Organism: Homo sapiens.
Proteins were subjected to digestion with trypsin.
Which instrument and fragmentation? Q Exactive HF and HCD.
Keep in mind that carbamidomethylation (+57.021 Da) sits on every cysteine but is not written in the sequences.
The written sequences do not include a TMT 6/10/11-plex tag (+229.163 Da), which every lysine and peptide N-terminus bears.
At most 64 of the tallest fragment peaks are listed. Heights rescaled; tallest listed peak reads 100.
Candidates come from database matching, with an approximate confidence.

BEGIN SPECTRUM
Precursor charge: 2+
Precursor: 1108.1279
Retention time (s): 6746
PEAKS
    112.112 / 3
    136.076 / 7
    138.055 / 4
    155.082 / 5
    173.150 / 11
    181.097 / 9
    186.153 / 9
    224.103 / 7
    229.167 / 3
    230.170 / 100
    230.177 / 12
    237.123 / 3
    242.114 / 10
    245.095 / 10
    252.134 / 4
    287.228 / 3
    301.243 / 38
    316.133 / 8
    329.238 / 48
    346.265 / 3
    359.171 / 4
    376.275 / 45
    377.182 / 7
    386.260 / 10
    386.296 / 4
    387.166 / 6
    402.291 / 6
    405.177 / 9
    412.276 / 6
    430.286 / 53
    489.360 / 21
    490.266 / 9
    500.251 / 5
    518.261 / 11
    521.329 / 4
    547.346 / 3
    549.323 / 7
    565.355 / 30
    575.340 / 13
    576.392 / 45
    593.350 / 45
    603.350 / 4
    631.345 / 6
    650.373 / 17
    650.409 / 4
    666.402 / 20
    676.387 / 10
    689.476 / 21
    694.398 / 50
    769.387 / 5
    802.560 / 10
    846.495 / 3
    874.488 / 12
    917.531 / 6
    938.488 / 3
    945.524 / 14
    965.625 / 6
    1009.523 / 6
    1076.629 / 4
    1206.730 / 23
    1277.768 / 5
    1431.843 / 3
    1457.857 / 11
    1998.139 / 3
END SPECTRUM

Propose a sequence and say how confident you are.
VTYTPM(+15.99)APGSYLISIK
How sure: near certain

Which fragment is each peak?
{"136.076": "imm. Y", "155.082": "internal PG", "224.103": "internal PGS-H2O", "230.170": "cleaved tag", "242.114": "internal PGS", "245.095": "internal PM(+15.99)", "301.243": "a1", "316.133": "internal PM(+15.99)A", "329.238": "b1", "376.275": "y1", "402.291": "a2", "405.177": "internal PGSY", "412.276": "b2-H2O", "430.286": "b2", "489.360": "y2", "518.261": "internal PGSYL", "565.355": "a3", "575.340": "b3-H2O", "576.392": "y3", "593.350": "b3", "631.345": "internal PGSYLI", "666.402": "a4", "676.387": "b4-H2O", "689.476": "y4", "694.398": "b4", "802.560": "y5", "874.488": "b6-CH4SO", "938.488": "b6", "945.524": "b7-CH4SO", "965.625": "y6", "1009.523": "b7", "1206.730": "y9", "1277.768": "y10", "1457.857": "y12-CH4SO"}

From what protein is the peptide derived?
Filamin-A (FLNA, P21333), residues 2485 to 2500.

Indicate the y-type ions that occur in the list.
y1, y2, y3, y4, y5, y6, y9 and y10.

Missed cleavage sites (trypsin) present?
Missed sites: 0.

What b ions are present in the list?
b1, b2, b3, b4, b6 and b7.